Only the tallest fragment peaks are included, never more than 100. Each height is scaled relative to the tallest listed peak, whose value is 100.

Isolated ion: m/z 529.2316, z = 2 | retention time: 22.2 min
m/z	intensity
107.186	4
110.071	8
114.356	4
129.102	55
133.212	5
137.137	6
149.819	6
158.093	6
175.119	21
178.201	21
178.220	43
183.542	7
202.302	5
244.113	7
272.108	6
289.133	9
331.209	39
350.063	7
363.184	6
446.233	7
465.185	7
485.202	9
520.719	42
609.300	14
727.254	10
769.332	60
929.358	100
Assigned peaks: y1 175.12, y3 331.21, y4 446.23, y5 609.30, y6 769.33, y7 929.36, y7^2 465.19, b2 289.13, b5 727.25, y1-17 158.09, b2-17 272.11, precursor-17^2 520.72
Best hit: KC[+57.0215]C[+57.0215]YDGVR
Conf.: 0.99
Theoretical neutral mass: 1056.4481 Da
Matched intensity: 63%
Bond coverage: 6 of 7
Residues whose order the peaks leave open: G6-V7

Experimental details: Species: Macaca mulatta. Experimental condition: material: depleted plasma; health: cortical injury of primary motor cortex; time: 14 days after injury (before second infusion). The protease here was trypsin. Fragmentation was carried out by HCD, with Orbitrap Fusion Lumos as the instrument.